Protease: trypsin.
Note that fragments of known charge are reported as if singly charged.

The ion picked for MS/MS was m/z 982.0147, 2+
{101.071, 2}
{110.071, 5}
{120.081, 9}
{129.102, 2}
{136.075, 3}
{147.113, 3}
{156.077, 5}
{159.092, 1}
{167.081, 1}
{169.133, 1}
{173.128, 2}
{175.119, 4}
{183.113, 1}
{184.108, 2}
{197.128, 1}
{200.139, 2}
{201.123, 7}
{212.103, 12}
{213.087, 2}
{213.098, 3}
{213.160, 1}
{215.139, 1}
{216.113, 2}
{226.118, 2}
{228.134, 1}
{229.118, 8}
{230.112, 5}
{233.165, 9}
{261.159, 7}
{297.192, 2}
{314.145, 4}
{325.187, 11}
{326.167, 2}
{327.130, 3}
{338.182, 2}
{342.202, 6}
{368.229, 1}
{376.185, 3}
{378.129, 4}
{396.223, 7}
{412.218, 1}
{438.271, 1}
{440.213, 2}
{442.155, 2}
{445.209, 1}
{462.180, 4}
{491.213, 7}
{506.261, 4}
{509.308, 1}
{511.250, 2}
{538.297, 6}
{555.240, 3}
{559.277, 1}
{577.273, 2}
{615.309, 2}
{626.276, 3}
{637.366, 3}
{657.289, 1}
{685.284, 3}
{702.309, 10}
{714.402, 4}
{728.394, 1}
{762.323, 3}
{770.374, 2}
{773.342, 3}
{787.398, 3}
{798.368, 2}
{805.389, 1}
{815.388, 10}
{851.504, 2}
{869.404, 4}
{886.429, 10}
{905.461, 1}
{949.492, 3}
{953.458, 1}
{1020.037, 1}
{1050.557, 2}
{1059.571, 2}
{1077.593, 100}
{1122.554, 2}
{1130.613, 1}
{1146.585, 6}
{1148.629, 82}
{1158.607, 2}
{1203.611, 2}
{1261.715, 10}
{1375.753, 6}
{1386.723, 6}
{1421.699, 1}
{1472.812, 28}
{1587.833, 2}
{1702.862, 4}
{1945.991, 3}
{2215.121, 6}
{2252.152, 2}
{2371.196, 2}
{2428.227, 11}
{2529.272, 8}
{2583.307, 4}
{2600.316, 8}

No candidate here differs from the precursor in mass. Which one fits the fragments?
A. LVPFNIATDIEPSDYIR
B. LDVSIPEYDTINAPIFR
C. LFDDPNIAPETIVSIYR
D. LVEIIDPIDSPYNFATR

C = LFDDPNIAPETIVSIYR.

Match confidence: almost certain, 99%
Fragment ions:
120.081 → imm F
136.075 → imm Y
173.128 → SI-CO internal
175.119 → y1
183.113 → SI-H2O internal
184.108 → PN-CO internal
197.128 → TI-H2O internal
200.139 → NI-CO internal
201.123 → SI internal
212.103 → PN internal
213.087 → DP internal
213.160 → IV internal
215.139 → TI internal
228.134 → NI internal
233.165 → a2
261.159 → b2
325.187 → PNI internal
327.130 → DPN internal
338.182 → y2
376.185 → b3
378.129 → FDD internal
396.223 → PNIA internal
440.213 → DPNI internal
442.155 → DDPN internal
491.213 → b4
538.297 → y4
637.366 → y5
685.284 → b6-NH3
702.309 → b6
728.394 → y13-NH3++
787.398 → a7
798.368 → b7-NH3
815.388 → b7
851.504 → y7
869.404 → b8-NH3
886.429 → b8
1077.593 → y9
1130.613 → y10-H2O
1148.629 → y10
1261.715 → y11
1375.753 → y12
1472.812 → y13
1587.833 → y14
1702.862 → y15